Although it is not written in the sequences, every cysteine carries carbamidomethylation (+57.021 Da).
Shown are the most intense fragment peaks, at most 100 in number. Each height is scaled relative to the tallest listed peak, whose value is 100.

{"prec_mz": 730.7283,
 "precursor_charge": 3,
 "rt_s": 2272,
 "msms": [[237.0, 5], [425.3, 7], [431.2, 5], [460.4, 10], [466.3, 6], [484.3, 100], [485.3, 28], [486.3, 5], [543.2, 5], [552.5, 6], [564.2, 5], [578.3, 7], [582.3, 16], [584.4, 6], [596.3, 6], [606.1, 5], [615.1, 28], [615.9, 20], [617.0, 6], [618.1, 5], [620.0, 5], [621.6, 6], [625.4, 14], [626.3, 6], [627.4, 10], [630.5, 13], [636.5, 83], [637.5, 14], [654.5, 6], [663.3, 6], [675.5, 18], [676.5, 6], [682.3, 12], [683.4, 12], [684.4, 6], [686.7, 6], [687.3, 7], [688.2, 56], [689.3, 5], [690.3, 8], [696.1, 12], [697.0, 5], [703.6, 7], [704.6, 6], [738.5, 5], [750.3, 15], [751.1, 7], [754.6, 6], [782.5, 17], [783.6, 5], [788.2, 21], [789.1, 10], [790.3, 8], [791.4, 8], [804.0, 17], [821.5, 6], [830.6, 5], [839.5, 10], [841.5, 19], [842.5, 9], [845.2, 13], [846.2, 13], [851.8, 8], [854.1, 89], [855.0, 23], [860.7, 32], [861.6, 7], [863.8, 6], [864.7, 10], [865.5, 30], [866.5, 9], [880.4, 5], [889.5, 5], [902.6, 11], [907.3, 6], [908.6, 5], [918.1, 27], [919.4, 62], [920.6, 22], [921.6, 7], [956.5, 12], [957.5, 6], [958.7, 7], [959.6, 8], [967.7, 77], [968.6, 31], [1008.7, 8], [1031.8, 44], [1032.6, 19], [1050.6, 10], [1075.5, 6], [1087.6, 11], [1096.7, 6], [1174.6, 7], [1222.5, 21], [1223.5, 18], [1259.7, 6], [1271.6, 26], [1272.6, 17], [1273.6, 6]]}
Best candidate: KKVDLVVHPSMDQNDPLVR
Probability correct: 0.99
Formula: C95H160N28O29S; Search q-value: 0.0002; Taxon: Homo sapiens; Neutral mass: 2189.163 Da; Order taken from the database: Q13-D15, L17-R19
Ions assigned: 484.3 y4, 841.5 y7, 956.5 y8, 1087.6 y9, 1174.6 y10, 1271.6 y11, 636.5 y11++, 804.0 y14++, 860.7 y15++, 918.1 y16++, 967.7 y17++, 1031.8 y18++, 688.2 y18+++, 584.4 b5, 683.4 b6, 782.5 b7, 919.4 b8, 460.4 b8++, 675.5 b12++, 854.1 b15++, 902.6 b16++, 466.3 y4-H2O, 582.3 y5-NH3, 627.4 y11-H2O++, 485.3 y4 isotope, 684.4 b6 isotope, 783.6 b7 isotope, 842.5 y7 isotope, 920.6 b8 isotope, 957.5 y8 isotope, 1272.6 y11 isotope

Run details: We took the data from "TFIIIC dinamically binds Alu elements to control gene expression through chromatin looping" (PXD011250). The sample derives from Homo sapiens. Sample conditions: extract: chromatin immunoprecipitation, on-bead tryptic digest. The digestion used trypsin. Spectra were recorded on LTQ Orbitrap Velos using CID fragmentation. Fragment tolerance: 0.5 m/z.